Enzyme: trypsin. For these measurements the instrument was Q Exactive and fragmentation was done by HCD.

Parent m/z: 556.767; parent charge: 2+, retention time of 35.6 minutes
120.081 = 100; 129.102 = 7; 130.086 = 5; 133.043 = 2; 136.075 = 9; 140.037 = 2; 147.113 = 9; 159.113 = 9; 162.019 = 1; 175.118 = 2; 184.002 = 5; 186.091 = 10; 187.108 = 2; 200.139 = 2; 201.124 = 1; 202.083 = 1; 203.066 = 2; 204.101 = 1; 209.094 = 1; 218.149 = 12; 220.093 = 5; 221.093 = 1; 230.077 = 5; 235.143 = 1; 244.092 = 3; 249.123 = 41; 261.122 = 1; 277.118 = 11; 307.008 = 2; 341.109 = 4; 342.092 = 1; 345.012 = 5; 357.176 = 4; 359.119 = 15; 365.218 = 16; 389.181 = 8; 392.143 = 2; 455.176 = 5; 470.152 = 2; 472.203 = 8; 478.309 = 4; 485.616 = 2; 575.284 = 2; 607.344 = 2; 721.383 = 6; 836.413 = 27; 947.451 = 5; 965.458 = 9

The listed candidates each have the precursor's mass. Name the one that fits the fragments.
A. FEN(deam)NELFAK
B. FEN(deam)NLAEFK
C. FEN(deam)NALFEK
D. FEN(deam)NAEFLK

The answer is FEN(deam)NELFAK, option A.

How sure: 0.99
Peak assignments: 120.081 immonium F | 129.102 y1-18 | 130.086 y1-17 | 147.113 y1 | 200.139 y2-18 | 201.124 y2-17 | 202.083 int N(deam)N-28 | 218.149 y2 | 230.077 int N(deam)N | 244.092 int NE | 249.123 a2 | 277.118 b2 | 341.109 int EN(deam)N-18 | 357.176 int NEL | 359.119 int EN(deam)N | 365.218 y3 | 392.143 b3 | 472.203 int N(deam)NEL | 607.344 y5 | 721.383 y6 | 836.413 y7 | 947.451 y8-18 | 965.458 y8